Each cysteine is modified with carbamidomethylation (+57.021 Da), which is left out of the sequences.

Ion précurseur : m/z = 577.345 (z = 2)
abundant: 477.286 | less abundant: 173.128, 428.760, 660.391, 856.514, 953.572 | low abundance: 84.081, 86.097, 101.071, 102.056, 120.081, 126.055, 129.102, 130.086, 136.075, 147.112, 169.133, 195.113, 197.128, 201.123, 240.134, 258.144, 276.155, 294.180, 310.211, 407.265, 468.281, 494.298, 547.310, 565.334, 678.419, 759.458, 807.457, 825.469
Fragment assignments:
mz,ion
84.081,Imm-K-NH3
86.097,Imm-L/I
102.056,Imm-E
129.102,y1-H2O
130.086,y1-NH3
147.112,y1
169.133,int(VP-CO)
173.128,a2
195.113,int(PP)
197.128,int(VP)
201.123,b2
258.144,y2-H2O
276.155,y2
294.180,int(VPP)
310.211,int(PVI)
407.265,int(PPVI)
428.760,y8++
468.281,y9-H2O++
477.286,y9++
494.298,b5
547.310,y5
565.334,int(PPVISA)
660.391,y6
759.458,y7
856.514,y8
953.572,y9
Interpretation: TVPPVISAIEK (confidence 99%)
Modified residues: none | Theoretical neutral mass: 1152.6754 Da | Matched intensity: 91% | Source protein: Uncharacterized protein (SMACR_07967, A0A8S8ZUM4) | Residues: 98-108 | Protein's organism: Sordaria macrospora | Neutral mass: 1152.675 Da | Order not shown by the fragments: T1-V2, S7-I9

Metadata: The sample under study is from Sordaria macrospora. Sample details: strain: R19027 (wild type); genotype: wild type; genome: PRJNA391581; material: mycelium; time: 7 days; medium: BMM liquid medium; method: trypsin digestion, pH 8. Protein digestion was performed with trypsin.